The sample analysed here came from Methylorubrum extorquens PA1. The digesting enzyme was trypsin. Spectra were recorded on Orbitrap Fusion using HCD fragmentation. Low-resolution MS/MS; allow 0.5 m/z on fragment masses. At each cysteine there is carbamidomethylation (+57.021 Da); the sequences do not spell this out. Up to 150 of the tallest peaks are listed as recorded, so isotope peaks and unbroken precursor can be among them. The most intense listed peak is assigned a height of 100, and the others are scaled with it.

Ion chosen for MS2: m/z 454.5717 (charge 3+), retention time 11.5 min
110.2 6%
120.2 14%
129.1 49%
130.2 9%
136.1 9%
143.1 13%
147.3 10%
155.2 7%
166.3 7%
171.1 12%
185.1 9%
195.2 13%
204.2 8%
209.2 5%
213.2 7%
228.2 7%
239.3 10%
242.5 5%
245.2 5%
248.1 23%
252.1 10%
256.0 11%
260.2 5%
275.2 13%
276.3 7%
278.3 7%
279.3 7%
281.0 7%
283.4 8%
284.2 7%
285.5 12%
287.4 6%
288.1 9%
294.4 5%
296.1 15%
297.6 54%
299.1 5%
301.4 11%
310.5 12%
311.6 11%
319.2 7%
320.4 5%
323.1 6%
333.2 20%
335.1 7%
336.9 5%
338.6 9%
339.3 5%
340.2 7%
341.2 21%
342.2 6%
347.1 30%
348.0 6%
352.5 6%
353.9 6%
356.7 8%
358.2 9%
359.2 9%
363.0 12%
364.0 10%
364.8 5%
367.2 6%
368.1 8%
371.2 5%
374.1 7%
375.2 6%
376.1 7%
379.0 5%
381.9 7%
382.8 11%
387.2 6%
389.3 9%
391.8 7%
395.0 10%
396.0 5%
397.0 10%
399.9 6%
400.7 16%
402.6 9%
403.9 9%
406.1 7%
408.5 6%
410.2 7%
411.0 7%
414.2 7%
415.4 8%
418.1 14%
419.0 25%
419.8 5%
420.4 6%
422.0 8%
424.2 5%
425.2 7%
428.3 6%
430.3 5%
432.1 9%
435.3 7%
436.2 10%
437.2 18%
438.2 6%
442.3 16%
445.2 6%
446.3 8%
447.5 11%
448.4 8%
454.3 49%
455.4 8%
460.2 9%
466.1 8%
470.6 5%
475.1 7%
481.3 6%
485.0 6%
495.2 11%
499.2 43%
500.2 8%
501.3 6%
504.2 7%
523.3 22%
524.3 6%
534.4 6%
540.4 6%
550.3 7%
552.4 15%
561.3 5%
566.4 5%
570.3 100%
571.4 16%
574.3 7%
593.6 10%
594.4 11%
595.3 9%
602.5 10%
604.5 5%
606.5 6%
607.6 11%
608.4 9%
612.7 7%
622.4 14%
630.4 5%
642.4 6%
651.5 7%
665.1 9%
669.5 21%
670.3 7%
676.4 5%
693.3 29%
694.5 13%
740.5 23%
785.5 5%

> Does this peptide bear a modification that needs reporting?
No, none to report.

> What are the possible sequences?
1. FKSCVAVAGTHGK, 99%

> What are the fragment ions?
| m/z | ion |
|---|---|
| 147.3 | y1 |
| 204.2 | y2 |
| 341.2 | y3 |
| 442.3 | y4 |
| 499.2 | y5 |
| 570.3 | y6 |
| 669.5 | y7 |
| 740.5 | y8 |
| 523.3 | b4 |
| 622.4 | b5 |
| 397.0 | b7²⁺ |
| 129.1 | y1-H2O |
| 110.2 | H immonium |
| 120.2 | F immonium |
| 524.3 | b4 13C |
| 571.4 | y6 13C |
| 670.3 | y7 13C |

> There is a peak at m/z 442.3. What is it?
The peak at m/z 442.3 comes from y4, that is, the last 4 residues (THGK), charge 1+.

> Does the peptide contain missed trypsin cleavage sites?
Total missed: 1 (after K2).

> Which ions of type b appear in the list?
b4, b5 and b7.

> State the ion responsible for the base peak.
The ion y6 accounts for m/z 570.3: the last 6 residues (AGTHGK), charge 1+.